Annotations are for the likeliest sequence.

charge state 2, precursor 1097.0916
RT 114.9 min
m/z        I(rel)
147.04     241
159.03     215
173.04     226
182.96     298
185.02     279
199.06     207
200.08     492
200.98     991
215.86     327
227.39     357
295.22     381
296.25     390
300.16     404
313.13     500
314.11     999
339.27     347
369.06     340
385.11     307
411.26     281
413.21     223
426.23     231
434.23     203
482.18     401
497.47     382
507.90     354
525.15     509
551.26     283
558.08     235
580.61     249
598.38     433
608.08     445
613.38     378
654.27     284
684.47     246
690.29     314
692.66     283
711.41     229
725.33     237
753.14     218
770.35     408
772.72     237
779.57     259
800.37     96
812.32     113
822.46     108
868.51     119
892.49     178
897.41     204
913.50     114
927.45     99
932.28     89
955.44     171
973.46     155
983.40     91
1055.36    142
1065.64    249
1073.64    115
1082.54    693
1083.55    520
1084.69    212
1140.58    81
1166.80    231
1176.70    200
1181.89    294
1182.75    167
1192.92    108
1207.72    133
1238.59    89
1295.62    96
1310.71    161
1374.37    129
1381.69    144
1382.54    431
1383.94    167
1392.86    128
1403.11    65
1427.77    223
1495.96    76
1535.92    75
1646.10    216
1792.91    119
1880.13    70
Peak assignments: 147.04 is y1 +K | 558.08 is y4 +TYF | 770.35 is y6 +LV | 1082.54 is y9 +PSQ | 1310.71 is y11 +EV | 1381.69 is y12 +A | 1880.13 is y17 | 200.98 is b2 +EA | 314.11 is b3 +L | 385.11 is b4 +A | 812.32 is b8 | 1295.62 is b13 | 182.96 is b2-H2O | 173.04 is a2 | 1083.55 is y9 iso1
Peptide call: EALAQSVLAEVPSQLVTYFK, almost certain
Mods: none
Precursor error: -1.9 ppm
Explained intensity: 26%
Bonds covered: 10 of 19
Source protein: Copine-3 (cpne1, A0A8M2BH47)
Position in protein: 506-525
Order not fixed by the main ion series: E1-A2, Q5-L8, E10-V11, P12-S13, L15-V16, T17-F19

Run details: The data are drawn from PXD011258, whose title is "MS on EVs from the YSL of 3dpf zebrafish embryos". Organism of origin: Danio rerio. The study characterises extracellular vesicles (exosomes) in zebrafish using CD63-pHluorin as a marker. EVs from cultured zebrafish fibroblasts were profiled first. Then EVs from dissociated 3 dpf embryos expressing CD63-pHluorin in the yolk syncytial layer were enriched by GFP-trap and compared with a background pull-down from non-expressing control embryos. Embryos dissociated with collagenase I; exosomes isolated from supernatant by ultracentrifugation; GFP-trap enrichment; nanoLC C18 100 min gradient on Orbitrap Fusion, HCD with ion trap MS2. Digestion of the proteins employed trypsin. The peptide ions were fragmented by HCD; the mass spectrometer was LTQ Orbitrap. Fragment masses are of low resolution, good to about 0.5 m/z.